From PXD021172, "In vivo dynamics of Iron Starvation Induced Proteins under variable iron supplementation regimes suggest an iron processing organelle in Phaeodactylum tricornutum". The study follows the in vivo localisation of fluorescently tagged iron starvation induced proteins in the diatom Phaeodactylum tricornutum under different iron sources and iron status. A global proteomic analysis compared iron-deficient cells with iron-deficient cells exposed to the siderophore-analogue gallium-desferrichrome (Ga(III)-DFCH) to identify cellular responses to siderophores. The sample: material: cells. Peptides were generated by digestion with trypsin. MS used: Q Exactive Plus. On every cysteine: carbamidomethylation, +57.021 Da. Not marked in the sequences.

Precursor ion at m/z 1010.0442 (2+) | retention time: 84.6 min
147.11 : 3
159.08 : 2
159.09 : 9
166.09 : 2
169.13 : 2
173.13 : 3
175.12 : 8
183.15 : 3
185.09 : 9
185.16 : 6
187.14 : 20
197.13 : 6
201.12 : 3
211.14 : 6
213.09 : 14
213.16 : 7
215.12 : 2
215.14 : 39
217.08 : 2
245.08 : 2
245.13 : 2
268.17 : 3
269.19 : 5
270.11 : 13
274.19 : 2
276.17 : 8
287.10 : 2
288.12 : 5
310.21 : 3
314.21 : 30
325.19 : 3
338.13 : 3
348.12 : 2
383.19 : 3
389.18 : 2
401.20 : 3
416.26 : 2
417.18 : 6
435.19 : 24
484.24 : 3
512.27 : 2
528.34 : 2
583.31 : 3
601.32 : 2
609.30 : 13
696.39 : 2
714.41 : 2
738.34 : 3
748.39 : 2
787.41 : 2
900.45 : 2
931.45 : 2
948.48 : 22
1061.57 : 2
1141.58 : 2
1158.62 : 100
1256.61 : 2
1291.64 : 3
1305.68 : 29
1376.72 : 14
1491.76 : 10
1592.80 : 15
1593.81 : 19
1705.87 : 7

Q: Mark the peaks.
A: y10 at 1158.62 | b2 at 215.14 | b3 at 314.21 | y11 at 1305.68 | internal TDAF at 435.19 | y8 at 948.48 | a2 at 187.14 | y14 isotope at 1593.81 | y14 at 1592.80 | y12 at 1376.72 | y5 at 609.30 | internal TDA-18 at 270.11 | y13 at 1491.76 | y2 at 276.17 | y1 at 175.12 | internal LV at 213.16 | y15 at 1705.87 | b2-18 at 197.13 | internal PL at 211.14 | internal LV-28 at 185.16 | internal TDA at 288.12 | y6 at 738.34 | internal ITDA at 401.20 | internal PL-28 at 183.15 | y9 at 1061.57 | b7-18 at 696.39 | y10-17 at 1141.58 | b7 at 714.41 | internal FP at 245.13 | internal TD at 217.08 | y8-17 at 931.45 | b5 at 528.34

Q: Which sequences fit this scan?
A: TLVITDAFPLPIEGFETR - high, 99%